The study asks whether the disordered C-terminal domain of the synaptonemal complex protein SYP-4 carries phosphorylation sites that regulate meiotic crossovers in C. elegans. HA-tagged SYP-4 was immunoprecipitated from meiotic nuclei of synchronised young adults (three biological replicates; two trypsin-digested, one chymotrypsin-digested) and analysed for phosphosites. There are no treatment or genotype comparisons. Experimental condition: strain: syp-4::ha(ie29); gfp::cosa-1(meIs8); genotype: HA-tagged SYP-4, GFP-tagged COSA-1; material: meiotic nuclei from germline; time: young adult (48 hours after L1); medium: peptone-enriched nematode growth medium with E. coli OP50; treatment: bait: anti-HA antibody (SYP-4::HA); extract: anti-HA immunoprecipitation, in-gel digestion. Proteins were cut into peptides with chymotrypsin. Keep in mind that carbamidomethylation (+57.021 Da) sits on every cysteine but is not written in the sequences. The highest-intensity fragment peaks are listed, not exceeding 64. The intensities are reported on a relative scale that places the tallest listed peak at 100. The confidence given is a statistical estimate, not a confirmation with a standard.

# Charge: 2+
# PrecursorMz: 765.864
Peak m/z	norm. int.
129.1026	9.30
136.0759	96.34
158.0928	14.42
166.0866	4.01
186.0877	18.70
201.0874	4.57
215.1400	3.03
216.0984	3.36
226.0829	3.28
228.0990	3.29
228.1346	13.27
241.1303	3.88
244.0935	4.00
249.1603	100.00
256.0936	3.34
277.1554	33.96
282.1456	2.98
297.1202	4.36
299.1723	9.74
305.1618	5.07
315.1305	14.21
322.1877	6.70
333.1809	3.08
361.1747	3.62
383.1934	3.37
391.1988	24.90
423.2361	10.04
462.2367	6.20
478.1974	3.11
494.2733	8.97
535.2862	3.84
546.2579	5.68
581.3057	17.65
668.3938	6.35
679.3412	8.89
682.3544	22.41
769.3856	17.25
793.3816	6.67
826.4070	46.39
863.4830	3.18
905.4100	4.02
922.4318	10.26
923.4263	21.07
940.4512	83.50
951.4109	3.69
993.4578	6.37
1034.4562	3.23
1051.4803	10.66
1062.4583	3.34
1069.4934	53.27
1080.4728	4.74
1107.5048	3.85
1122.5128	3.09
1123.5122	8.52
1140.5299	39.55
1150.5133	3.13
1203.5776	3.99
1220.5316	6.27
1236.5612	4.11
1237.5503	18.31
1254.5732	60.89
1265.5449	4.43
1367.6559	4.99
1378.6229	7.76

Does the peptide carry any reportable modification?
None.

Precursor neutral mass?
1529.713 Da, the result of (m/z minus 1.00728) times 2.

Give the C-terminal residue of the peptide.
Phenylalanine, F.

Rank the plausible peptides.
* YLNAENGSTSATRF (very strong)

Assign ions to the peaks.
imm(Y) 136.0759
internal-NA-CO 158.0928
y1 166.0866
internal-NA 186.0877
internal-AE 201.0874
internal-EN-CO 216.0984
internal-EN-H2O 226.0829
internal-LN 228.1346
internal-EN 244.0935
a2 249.1603
b2 277.1554
internal-NAE-H2O 297.1202
internal-LNA 299.1723
y2-NH3 305.1618
internal-NAE 315.1305
y2 322.1877
internal-TSAT 361.1747
b3 391.1988
y3 423.2361
b4 462.2367
y4 494.2733
y5 581.3057
y6 682.3544
y7 769.3856
y8 826.4070
y9-H2O 922.4318
y9-NH3 923.4263
y9 940.4512
y10-H2O 1051.4803
y10 1069.4934
y11-H2O 1122.5128
y11-NH3 1123.5122
y11 1140.5299
y12-H2O 1236.5612
y12-NH3 1237.5503
y12 1254.5732
y13 1367.6559

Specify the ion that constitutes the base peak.
At m/z 249.1603 the ion is a2, which denotes the first 2 residues (YL), charge 1+, minus CO.

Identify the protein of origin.
Membrane transporter protein (CELE_W03D8.9, O45006), residues 169 to 182.